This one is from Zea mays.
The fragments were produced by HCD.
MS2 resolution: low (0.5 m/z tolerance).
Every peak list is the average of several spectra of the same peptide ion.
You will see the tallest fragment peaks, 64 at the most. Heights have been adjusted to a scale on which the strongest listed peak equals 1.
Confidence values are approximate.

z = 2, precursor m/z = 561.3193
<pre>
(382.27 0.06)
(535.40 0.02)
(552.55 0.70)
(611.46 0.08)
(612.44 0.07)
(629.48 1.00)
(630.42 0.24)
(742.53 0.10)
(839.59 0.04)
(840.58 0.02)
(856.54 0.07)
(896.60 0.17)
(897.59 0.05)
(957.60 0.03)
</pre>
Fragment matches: 629.48 y6; 742.53 y7 +L; 839.59 y8 +P; 896.60 y9 +G; 611.46 y6-H2O; 856.54 b9-H2O; 957.60 b10-H2O; 552.55 prec-H2O^2+; 840.58 y8 iso1; 897.59 y9 iso1
Putative IDs:
- QPGPLPGINTK, strong
Modifications: none; Theoretical neutral mass: 1120.6241 Da; Residues whose order the peaks leave open: Q1-P2, P6-K11